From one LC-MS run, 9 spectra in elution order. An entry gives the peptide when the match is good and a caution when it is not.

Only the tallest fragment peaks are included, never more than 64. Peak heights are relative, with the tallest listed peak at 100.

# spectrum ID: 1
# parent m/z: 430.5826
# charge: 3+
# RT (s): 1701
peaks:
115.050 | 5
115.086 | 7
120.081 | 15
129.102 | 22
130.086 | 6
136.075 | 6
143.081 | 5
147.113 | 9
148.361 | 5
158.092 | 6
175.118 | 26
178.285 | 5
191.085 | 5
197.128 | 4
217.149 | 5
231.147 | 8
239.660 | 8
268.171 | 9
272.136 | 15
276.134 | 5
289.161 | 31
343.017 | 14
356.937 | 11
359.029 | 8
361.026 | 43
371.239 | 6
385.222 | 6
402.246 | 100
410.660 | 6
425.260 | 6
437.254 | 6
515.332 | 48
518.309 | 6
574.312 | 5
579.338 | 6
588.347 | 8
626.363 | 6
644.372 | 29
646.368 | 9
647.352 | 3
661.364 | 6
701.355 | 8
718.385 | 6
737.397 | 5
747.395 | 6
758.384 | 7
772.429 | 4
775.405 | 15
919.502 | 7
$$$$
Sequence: KK(gg)FQEIINR 0.95
Mods: a diglycine remnant of ubiquitin on K2
Ion assignments: 120.081 [imm F] | 158.092 [y(1)-17] | 175.118 [y(1)] | 272.136 [y(2)-17] | 276.134 [internal FQ] | 289.161 [y(2)] | 371.239 [b(2)] | 385.222 [y(3)-17] | 402.246 [y(3)] | 515.332 [y(4)] | 518.309 [b(3)] | 626.363 [y(5)-18] | 644.372 [y(5)] | 646.368 [b(4)] | 758.384 [b(5)-17] | 772.429 [y(6)] | 775.405 [b(5)] | 919.502 [y(7)]

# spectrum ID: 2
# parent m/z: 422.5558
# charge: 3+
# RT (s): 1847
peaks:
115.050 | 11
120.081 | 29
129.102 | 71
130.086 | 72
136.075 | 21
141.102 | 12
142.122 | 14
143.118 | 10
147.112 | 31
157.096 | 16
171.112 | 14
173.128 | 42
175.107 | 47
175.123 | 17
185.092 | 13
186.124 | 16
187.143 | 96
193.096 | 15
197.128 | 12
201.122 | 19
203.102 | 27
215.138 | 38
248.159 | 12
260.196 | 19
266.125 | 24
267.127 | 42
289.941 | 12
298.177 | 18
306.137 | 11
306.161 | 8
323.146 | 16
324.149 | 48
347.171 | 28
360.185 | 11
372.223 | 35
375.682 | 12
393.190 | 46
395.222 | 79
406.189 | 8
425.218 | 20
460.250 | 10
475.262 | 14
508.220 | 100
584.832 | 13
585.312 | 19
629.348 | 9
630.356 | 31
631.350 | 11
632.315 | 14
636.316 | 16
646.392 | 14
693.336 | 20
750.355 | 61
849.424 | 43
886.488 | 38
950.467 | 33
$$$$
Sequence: TTLTVK(gg)DSMR 0.99
Mods: a diglycine remnant of ubiquitin on K6
Ion assignments: 175.107 [a(2)] | 185.092 [b(2)-18] | 203.102 [b(2)] | 298.177 [b(3)-18] | 306.161 [y(2)] | 375.682 [y(5)(2+)] | 393.190 [y(3)] | 425.218 [y(6)(2+)] | 508.220 [y(4)] | 750.355 [y(5)] | 849.424 [y(6)] | 950.467 [y(7)]

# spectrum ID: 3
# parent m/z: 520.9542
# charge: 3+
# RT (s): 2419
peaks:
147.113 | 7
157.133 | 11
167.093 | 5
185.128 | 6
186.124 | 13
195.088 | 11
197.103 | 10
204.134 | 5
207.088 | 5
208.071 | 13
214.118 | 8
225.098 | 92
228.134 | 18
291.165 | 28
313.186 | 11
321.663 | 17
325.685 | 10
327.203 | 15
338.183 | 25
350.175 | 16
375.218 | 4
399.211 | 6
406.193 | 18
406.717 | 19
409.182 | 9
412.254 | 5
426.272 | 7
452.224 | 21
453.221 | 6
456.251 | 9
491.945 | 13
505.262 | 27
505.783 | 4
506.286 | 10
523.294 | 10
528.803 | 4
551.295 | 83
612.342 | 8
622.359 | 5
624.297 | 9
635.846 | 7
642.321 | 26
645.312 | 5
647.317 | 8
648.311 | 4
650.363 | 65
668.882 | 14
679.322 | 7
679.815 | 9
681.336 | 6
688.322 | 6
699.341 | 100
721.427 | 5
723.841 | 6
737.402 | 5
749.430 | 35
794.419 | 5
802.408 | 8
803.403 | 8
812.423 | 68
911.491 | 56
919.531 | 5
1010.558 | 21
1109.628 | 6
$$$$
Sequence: GEK(gg)LNRVKM(ox)VEK 0.30
Ion assignments: 147.113 [y(1)] | 325.685 [y(5)(2+)] | 375.218 [y(3)] | 406.717 [b(6)(2+)] | 456.251 [b(7)(2+)] | 650.363 [y(5)] | 749.430 [y(6)] | 794.419 [b(6)-18] | 812.423 [b(6)] | 911.491 [b(7)]

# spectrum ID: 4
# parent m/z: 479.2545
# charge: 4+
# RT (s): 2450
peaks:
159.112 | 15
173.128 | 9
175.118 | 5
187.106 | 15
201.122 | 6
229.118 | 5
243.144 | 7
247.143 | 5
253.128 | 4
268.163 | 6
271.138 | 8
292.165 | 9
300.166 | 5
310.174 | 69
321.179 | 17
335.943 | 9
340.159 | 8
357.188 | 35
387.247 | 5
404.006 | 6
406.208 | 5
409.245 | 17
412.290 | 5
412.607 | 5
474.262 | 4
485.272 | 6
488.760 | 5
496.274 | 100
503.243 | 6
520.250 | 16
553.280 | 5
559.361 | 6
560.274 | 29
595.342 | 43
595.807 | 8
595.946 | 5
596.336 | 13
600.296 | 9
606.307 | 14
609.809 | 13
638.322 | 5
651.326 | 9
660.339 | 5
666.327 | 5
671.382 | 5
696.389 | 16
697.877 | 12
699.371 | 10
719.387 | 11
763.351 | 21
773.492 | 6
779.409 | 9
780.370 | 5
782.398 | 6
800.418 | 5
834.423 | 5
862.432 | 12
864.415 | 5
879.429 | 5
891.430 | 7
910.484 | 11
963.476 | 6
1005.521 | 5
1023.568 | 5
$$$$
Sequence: NK(gg)YGGEKIDVTVSVYK 0.98
Mods: a diglycine remnant of ubiquitin on K2
Ion assignments: 159.112 [internal VS-28] | 173.128 [internal VT-28] | 187.106 [internal VS] | 201.122 [internal VT] | 229.118 [internal ID] | 292.165 [y(2)-18] | 310.174 [y(2)] | 340.159 [b(2)-17] | 357.188 [b(2)] | 406.208 [internal K(gg)Y] | 409.245 [y(3)] | 496.274 [y(4)] | 520.250 [b(3)] | 560.274 [b(9)(2+)] | 595.342 [y(5)] | 609.809 [b(10)(2+)] | 651.326 [b(11)-18(2+)] | 660.339 [b(11)(2+)] | 696.389 [y(6)] | 697.877 [y(13)(2+)] | 779.409 [y(14)(2+)] | 891.430 [b(7)] | 910.484 [y(8)] | 1023.568 [y(9)]

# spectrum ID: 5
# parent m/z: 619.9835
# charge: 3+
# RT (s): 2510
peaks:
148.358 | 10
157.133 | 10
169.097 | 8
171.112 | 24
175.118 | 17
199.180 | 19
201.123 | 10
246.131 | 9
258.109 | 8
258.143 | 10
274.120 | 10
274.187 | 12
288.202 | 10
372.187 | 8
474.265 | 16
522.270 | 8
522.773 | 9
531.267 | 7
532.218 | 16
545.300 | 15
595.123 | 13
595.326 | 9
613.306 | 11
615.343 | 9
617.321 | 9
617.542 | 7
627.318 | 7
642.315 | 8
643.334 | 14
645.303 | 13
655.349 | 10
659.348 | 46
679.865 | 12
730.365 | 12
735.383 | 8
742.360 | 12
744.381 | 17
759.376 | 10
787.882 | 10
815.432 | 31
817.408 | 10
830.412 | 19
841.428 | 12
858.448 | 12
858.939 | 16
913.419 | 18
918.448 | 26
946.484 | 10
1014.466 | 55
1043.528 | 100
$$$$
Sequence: AVLC(cam)EK(gg)PMGVNAAEVR 0.99
Mods: carbamidomethylation on C4 and a diglycine remnant of ubiquitin on K6
Ion assignments: 171.112 [b(2)] | 175.118 [y(1)] | 274.187 [y(2)] | 474.265 [y(4)] | 522.270 [y(10)(2+)] | 522.773 [y(10)(2+) 13C] | 532.218 [internal C(cam)EK(gg)] | 545.300 [y(5)] | 642.315 [y(6)-17] | 643.334 [y(11)(2+)] | 645.303 [internal LC(cam)EK(gg)] | 659.348 [y(6)] | 787.882 [y(13)(2+)] | 815.432 [y(8)] | 946.484 [y(9)] | 1043.528 [y(10)]

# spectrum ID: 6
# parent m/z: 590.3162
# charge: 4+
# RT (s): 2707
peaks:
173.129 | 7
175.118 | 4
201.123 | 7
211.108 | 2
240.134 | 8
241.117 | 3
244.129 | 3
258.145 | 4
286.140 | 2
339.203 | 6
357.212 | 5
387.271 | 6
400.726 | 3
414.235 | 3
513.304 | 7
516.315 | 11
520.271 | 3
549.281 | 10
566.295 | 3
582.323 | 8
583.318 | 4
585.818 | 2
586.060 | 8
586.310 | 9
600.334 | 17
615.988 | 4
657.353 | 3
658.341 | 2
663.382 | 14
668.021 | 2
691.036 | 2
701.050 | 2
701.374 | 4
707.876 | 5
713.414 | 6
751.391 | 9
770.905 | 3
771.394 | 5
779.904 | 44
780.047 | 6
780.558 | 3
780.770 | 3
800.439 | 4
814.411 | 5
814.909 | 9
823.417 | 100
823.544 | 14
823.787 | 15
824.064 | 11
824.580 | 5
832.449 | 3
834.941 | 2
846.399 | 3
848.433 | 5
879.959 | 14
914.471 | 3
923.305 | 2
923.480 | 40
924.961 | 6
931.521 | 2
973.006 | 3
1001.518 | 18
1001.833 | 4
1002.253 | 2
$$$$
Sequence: KEVGVSISGSTVREEHFEVLR 0.99
Mods: none
Ion assignments: 173.129 [internal SI-28] | 175.118 [y(1)] | 201.123 [internal SI] | 240.134 [b(2)-18] | 241.117 [b(2)-17] | 244.129 [internal GVS] | 258.145 [b(2)] | 286.140 [internal EVG] | 339.203 [b(3)-18] | 357.212 [b(3)] | 387.271 [y(3)] | 400.726 [b(8)(2+)] | 414.235 [b(4)] | 513.304 [b(5)] | 516.315 [y(4)] | 520.271 [b(15)(3+)] | 549.281 [y(14)(3+)] | 582.323 [b(6)-18] | 583.318 [b(6)-17] | 585.818 [precursor-18(4+)] | 586.060 [precursor-17(4+)] | 586.310 [precursor-17(4+) 13C] | 600.334 [b(6)] | 615.988 [y(16)(3+)] | 657.353 [y(10)(2+)] | 663.382 [y(5)] | 668.021 [y(18)(3+)] | 701.050 [y(19)(3+)] | 707.876 [y(11)(2+)] | 713.414 [b(7)] | 751.391 [y(12)(2+)] | 770.905 [b(15)-18(2+)] | 771.394 [b(15)-17(2+)] | 779.904 [b(15)(2+)] | 800.439 [b(8)] | 814.411 [y(14)-18(2+)] | 814.909 [y(14)-17(2+)] | 823.417 [y(14)(2+)] | 848.433 [b(16)(2+)] | 879.959 [y(15)(2+)] | 914.471 [y(16)-18(2+)] | 923.480 [y(16)(2+)] | 973.006 [y(17)(2+)] | 1001.518 [y(18)(2+)]

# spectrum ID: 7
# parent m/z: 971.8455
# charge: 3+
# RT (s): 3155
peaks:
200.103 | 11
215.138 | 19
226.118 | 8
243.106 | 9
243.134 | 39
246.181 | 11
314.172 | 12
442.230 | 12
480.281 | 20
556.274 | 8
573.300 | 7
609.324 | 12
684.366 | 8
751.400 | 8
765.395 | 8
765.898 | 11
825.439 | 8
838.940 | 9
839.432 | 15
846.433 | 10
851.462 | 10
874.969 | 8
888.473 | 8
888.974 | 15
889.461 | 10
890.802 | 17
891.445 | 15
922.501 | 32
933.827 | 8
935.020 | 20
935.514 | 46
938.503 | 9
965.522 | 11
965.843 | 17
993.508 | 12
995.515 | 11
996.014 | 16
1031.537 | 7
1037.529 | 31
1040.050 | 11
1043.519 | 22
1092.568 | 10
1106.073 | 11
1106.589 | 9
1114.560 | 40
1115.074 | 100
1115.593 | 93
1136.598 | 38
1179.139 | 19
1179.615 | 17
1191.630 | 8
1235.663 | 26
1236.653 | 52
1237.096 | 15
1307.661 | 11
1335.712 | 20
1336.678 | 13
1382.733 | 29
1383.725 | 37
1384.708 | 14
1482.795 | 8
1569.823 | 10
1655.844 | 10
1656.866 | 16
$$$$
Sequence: IEAQNKPFDAKSSVFVVDAK(gg)ESYVK 0.50; IEAQNKPFDAKSSVFVVDAKESYVK(gg) 0.30; IEAQNKPFDAK(gg)SSVFVVDAKESYVK 0.10
Too few site-determining ions to place the modification firmly.
Ion assignments (first sequence): 215.138 [a(2)] | 243.134 [b(2)] | 246.181 [y(2)] | 314.172 [b(3)] | 442.230 [b(4)] | 556.274 [b(5)] | 684.366 [b(6)] | 922.501 [b(17)-17(2+)] | 938.503 [y(7)] | 965.843 [precursor-18(3+)] | 993.508 [y(17)(2+)] | 1043.519 [b(9)] | 1106.589 [y(19)-18(2+)] | 1114.560 [b(10)] | 1115.593 [y(19)(2+)] | 1136.598 [b(20)-17(2+)] | 1179.615 [y(20)(2+)] | 1236.653 [y(21)(2+)]

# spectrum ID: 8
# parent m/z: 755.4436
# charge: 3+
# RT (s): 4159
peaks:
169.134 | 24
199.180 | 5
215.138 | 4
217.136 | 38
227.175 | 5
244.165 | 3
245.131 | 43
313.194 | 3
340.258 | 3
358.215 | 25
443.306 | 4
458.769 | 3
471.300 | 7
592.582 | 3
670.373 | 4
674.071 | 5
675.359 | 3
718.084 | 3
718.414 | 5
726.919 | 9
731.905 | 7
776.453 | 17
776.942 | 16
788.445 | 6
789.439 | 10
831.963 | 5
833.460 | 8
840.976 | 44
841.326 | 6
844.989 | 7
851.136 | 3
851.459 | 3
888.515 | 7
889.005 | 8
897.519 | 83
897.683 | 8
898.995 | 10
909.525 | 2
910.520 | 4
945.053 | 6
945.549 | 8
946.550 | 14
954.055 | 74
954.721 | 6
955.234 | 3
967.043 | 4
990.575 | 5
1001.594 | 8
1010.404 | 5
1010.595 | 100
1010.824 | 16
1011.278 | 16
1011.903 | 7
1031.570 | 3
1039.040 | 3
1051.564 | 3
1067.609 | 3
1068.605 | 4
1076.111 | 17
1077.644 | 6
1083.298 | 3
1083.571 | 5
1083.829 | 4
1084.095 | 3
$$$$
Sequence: LMLLLEVISGERLPRPDKGK 0.90; LMLLLEVISGERLPKPDRGK 0.05
Another sequence also explains some of the peaks.
Mods: none
Ion assignments (first sequence): 199.180 [internal LL-28] | 217.136 [a(2)] | 227.175 [internal LL] | 245.131 [b(2)] | 340.258 [internal LLL] | 358.215 [b(3)] | 443.306 [a(4)] | 471.300 [b(4)] | 670.373 [y(12)(2+)] | 674.071 [y(18)(3+)] | 718.414 [y(13)-17(2+)] | 726.919 [y(13)(2+)] | 776.453 [y(14)(2+)] | 831.963 [y(15)-18(2+)] | 840.976 [y(15)(2+)] | 888.515 [y(16)-18(2+)] | 889.005 [y(16)-17(2+)] | 897.519 [y(16)(2+)] | 909.525 [b(16)(2+)] | 945.053 [y(17)-18(2+)] | 945.549 [y(17)-17(2+)] | 954.055 [y(17)(2+)] | 967.043 [b(17)(2+)] | 1001.594 [y(18)-18(2+)] | 1010.595 [y(18)(2+)] | 1067.609 [y(19)-17(2+)] | 1076.111 [y(19)(2+)]

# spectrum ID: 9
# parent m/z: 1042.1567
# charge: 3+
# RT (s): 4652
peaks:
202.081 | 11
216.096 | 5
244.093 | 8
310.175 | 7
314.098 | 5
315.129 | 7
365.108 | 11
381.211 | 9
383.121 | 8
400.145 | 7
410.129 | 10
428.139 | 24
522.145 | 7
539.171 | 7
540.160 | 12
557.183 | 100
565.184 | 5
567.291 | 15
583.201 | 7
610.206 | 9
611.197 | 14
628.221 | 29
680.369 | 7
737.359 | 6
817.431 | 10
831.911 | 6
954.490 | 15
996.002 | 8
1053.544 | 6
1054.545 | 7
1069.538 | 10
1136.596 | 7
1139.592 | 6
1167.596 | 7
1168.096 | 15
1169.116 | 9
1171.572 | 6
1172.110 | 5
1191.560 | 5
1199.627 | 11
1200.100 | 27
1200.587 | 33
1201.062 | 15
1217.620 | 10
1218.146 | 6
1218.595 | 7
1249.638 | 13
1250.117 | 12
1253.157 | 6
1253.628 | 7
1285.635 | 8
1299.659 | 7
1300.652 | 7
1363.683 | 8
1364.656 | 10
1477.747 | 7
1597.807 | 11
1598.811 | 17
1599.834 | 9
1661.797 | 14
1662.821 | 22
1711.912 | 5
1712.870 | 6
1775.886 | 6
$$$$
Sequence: (pyro)-QDSNEAVGGFFSQIGQLYM(ox)VHHLWAYK 0.99
Mods: cyclisation to pyroglutamate on the N-terminus and oxidation on M19
Ion assignments: 202.081 [internal SN] | 216.096 [internal SQ] | 244.093 [internal NE] | 310.175 [y(2)] | 314.098 [b(3)] | 315.129 [internal NEA] | 381.211 [y(3)] | 400.145 [a(4)] | 410.129 [b(4)-18] | 428.139 [b(4)] | 539.171 [b(5)-18] | 540.160 [b(5)-17] | 557.183 [b(5)] | 567.291 [y(4)] | 610.206 [b(6)-18] | 611.197 [b(6)-17] | 628.221 [b(6)] | 680.369 [y(5)] | 817.431 [y(6)] | 954.490 [y(7)] | 1053.544 [y(8)] | 1054.545 [y(8) 13C] | 1136.596 [y(9)-64] | 1200.587 [y(9)] | 1299.659 [y(10)-64] | 1300.652 [y(10)-64 13C] | 1363.683 [y(10)] | 1661.797 [y(13)]

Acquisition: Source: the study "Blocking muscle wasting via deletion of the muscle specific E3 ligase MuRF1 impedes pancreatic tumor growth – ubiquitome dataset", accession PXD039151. Material from Mus musculus was analysed. The digest was prepared with trypsin. Peptides were fragmented with HCD and the spectra were recorded on Orbitrap Fusion Lumos.